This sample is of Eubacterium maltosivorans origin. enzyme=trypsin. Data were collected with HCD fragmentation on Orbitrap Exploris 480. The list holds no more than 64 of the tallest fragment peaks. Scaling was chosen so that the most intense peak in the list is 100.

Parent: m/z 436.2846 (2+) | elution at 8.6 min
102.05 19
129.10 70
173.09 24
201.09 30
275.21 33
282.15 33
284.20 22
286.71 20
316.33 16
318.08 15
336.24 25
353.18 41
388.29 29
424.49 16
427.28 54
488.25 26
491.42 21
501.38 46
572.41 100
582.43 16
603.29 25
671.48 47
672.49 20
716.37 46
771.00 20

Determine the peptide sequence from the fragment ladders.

Precursor m/z 436.2846 at 2+ works out to 870.555 Da neutral mass.

The y-ion series, read from the C-terminus, with a start of 19.018 (water plus a proton):
y2 275.21: +256.19 = a mass that would fit K + K
y3 388.29: +113.08 = L/I
y4 501.38: +113.09 = L/I
y5 572.41: +71.03 = A
y6 671.48: +99.07 = V
From the last y ion up to MH+: 200.08 = a gap that fits A + E, or C + P (order open)

Reading, N- to C-terminus: {200.08}VALL{256.19} (unresolved stretches are given as masses). Any L could be I.

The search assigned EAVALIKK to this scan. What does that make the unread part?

The gap of 200.08 is EA, calculated 200.080.
The gap of 256.19 is KK, calculated 256.190.
Whole peptide: calculated 870.554 Da, measured 870.555.

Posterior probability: 0.99
Fragment ions: y5+ at 572.41; y1-H2O+ at 129.10; precursor-H2O++ at 427.28; y6+ at 671.48; y4+ at 501.38; b4-H2O+ at 353.18; b3-H2O+ at 282.15; y2+ at 275.21; b2+ at 201.09; y3+ at 388.29; y6++ at 336.24; a2+ at 173.09; internal-VAL at 284.20; y5++ at 286.71; a1+ at 102.05